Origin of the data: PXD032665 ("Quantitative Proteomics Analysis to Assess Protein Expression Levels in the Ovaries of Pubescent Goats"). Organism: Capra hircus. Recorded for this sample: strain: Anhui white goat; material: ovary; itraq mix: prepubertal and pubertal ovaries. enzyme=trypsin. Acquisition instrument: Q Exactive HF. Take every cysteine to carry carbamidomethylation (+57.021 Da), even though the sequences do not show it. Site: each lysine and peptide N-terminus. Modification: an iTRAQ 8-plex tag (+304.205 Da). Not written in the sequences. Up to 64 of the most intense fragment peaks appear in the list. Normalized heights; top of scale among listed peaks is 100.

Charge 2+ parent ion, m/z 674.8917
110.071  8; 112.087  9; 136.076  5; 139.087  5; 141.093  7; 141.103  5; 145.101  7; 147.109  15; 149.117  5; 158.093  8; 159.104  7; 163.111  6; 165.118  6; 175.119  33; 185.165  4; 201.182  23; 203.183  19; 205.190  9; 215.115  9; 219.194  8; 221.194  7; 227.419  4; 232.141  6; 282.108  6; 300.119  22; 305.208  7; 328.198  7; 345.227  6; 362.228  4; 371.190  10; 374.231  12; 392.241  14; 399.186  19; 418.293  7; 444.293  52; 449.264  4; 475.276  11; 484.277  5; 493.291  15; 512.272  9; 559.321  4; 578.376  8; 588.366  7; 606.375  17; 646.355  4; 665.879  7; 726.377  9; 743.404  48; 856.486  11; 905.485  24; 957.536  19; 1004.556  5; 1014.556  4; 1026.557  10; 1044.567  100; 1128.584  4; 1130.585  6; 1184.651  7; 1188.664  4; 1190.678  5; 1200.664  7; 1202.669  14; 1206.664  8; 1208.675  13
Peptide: STLPSDVIGR
Certainty: 99%
Also possible: none close
Modified residues: only the fixed ones
Formula: C51[13C]7H101N16[15N]O19
Precursor mass error: +1.8 ppm
Explained intensity: 51%
Measured neutral mass: 1347.769 Da
Stretches of unproven order: none
Assignments: 175.12 (y1), 232.14 (y2), 345.23 (y3), 444.29 (y4), 559.32 (y5), 646.36 (y6), 743.40 (y7), 856.49 (y8), 957.54 (y9), 392.24 (b1), 493.29 (b2), 606.38 (b3), 905.49 (b6), 1004.56 (b7), 158.09 (y1-NH3), 215.12 (y2-NH3), 328.20 (y3-NH3), 726.38 (y7-NH3), 475.28 (b2-H2O), 588.37 (b3-H2O), 578.38 (a3), 665.88 (parent-H2O 2+), 282.11 (internal PSD-H2O), 300.12 (internal PSD), 399.19 (internal PSDV), 512.27 (internal PSDVI), 112.09 (immonium R-NH3)